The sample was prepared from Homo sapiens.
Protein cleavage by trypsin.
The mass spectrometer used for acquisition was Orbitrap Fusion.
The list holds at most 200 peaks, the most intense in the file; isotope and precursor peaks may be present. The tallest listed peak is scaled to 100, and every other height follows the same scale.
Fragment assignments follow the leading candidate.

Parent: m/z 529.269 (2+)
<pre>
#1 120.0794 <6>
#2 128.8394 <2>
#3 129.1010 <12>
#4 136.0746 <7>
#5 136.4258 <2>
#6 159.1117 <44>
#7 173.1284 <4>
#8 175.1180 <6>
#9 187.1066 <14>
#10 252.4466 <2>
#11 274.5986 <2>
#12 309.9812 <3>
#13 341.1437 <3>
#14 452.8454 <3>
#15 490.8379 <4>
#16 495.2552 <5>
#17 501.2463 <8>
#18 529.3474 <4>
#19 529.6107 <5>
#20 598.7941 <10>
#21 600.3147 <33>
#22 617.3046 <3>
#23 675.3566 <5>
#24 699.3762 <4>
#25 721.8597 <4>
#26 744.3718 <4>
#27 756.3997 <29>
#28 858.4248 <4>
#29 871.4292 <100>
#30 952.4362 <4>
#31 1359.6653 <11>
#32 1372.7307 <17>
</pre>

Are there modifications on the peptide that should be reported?
No, none to report.

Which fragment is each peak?
y_1 = 175.1180 | y_3 = 501.2463 | y_4 = 600.3147 | y_5 = 699.3762 | y_6 = 756.3997 | y_7 = 871.4292 | b_2 = 187.1066 | b_4-H2O = 341.1437 | a_2 = 159.1117 | imm Y = 136.0746

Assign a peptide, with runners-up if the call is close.
SVDGVVYYR 99%

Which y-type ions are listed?
y1, y3, y4, y5, y6 and y7.

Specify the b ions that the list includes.
b2.